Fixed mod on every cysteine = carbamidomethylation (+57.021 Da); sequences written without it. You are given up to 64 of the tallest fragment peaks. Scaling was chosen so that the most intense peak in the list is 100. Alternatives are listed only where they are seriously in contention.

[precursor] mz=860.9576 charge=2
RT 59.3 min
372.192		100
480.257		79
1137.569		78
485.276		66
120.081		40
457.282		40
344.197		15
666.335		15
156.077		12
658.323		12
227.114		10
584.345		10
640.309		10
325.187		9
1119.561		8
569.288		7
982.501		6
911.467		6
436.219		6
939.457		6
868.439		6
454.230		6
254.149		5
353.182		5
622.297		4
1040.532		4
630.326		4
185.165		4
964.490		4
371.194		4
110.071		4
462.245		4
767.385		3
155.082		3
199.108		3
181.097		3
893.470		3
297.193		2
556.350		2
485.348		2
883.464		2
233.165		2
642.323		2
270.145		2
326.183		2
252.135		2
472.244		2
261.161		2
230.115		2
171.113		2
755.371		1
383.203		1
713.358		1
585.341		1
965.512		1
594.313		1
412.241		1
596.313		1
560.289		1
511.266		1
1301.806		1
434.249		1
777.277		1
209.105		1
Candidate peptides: {"(-17.03)-QLFLVPTATTWPGVAH": "99%"}
Modifications: cyclisation to pyroglutamate on the N-terminus
Elemental formula: C83H121N19O21
Share of listed intensity explained: 85%
Bond coverage: 11 of 15
Protein: BLOC-2 complex member HPS6 (HPS6, Q86YV9)
Residues: 199-214
Organism: Homo sapiens
Neutral mass: 1719.901 Da
Assignments:
immonium H: 110.071
immonium F: 120.081
int(PG): 155.082
y1: 156.077
int(VA): 171.113
int(PT-H2O): 181.097
int(PT): 199.108
y2-H2O: 209.105
y2: 227.114
int(LF-CO): 233.165
int(PTA-H2O): 252.135
int(PGV): 254.149
int(LF): 261.161
int(PTA): 270.145
int(PGVA): 325.187
y3: 326.183
a3: 344.197
int(PTAT): 371.194
b3: 372.192
y4: 383.203
a4: 457.282
int(PTATT): 472.244
y5: 480.257
b4: 485.276
a5: 556.350
y11-H2O²⁺: 560.289
y11²⁺: 569.288
b5: 584.345
int(PTATTW): 658.323
y6: 666.335
y7: 767.385
y8: 868.439
y11-H2O: 1119.561
y11: 1137.569

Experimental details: Species sampled: Homo sapiens. Fragmentation = HCD.